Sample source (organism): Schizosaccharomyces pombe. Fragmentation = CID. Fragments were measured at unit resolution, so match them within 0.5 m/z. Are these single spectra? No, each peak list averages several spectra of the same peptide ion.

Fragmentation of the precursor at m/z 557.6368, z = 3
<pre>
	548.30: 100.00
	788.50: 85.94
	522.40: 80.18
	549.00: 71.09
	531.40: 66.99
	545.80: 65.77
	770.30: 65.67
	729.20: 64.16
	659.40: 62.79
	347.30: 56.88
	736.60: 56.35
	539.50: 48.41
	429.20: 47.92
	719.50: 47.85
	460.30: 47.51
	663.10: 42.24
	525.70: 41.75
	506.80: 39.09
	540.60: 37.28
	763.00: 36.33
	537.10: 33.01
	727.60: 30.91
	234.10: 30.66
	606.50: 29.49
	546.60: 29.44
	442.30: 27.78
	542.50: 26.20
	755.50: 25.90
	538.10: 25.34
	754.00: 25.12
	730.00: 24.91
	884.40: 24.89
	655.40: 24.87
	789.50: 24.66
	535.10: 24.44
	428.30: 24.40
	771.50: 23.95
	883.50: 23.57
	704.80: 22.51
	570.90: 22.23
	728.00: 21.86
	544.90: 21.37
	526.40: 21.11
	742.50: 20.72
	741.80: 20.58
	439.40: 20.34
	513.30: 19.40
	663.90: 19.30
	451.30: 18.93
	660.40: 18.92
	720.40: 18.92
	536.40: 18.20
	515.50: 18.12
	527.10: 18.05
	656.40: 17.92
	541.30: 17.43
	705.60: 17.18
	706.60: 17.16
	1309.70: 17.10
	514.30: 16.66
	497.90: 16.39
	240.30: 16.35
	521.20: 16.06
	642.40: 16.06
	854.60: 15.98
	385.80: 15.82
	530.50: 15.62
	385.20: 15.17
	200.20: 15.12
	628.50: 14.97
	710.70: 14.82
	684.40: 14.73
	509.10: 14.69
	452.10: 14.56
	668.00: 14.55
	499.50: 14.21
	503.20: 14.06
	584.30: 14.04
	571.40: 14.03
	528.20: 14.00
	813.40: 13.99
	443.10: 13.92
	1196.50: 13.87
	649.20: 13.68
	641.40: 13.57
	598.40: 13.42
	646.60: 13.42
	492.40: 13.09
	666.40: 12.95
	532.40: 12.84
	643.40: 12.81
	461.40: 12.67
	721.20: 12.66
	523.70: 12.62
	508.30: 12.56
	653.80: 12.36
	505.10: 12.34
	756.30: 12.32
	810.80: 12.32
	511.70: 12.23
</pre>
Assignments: y2 +SK 234.10 | y3 +L 347.30 | y4 +L 460.30 | y5 +A 531.40 | y6 +Q 659.40 | y7 +E 788.50 | y9^2 +DI 509.10 | y14^2 736.60 | b2 +AK 200.20 | b6 584.30 | b7 +A 655.40 | b8 +D 770.30 | b8^2 385.80 | b9 +I 883.50 | b10^2 +E 506.80 | b11^2 +Q 570.90 | b12^2 +A 606.50 | b13^2 +L 663.10 | b14^2 +L 719.50 | b15^2 +S 763.00 | y5-18 513.30 | y6-18 641.40 | y6-17 642.40 | y8^2 or b5-18 451.30 | y4 isotope 461.40 | y5 isotope 532.40 | y6 isotope 660.40 | y7 isotope 789.50
First choice: AKPTADADIEQALLSK 99%
Mods: none
Chemical formula: C72H123N19O26
Calculated mass: 1669.8887 Da
Bonds covered: 11 of 15
From protein: ATP-dependent helicase fft2 (fft2, O74842)
Residues: 745-760